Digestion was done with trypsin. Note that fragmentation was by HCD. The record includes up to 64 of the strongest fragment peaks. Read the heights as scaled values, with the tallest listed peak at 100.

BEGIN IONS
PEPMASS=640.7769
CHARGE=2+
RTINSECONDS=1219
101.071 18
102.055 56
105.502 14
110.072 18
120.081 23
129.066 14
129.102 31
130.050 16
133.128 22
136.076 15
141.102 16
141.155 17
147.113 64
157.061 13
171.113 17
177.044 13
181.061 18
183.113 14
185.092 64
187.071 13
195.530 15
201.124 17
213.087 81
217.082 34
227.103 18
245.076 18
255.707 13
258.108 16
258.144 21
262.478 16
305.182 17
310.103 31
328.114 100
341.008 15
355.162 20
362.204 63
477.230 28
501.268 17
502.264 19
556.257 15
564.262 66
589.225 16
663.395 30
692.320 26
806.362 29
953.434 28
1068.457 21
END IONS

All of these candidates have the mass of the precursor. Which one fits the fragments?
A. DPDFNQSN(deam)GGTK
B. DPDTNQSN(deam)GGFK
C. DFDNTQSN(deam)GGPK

Select A (DPDFNQSN(deam)GGTK). Compare the matched b and y ions: 12 for A, 5 for B and 1 for C.

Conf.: 0.90
Marked peaks: 328.114 is b3 | 213.087 is b2 | 564.262 is y6 | 185.092 is a2 | 147.113 is y1 | 362.204 is y4 | 310.103 is b3-H2O | 129.102 is y1-H2O | 806.362 is y8 | 953.434 is y9 | 477.230 is y5 | 692.320 is y7 | 120.081 is imm(F) | 1068.457 is y10 | 101.071 is imm(Q) | 305.182 is y3 | 589.225 is b5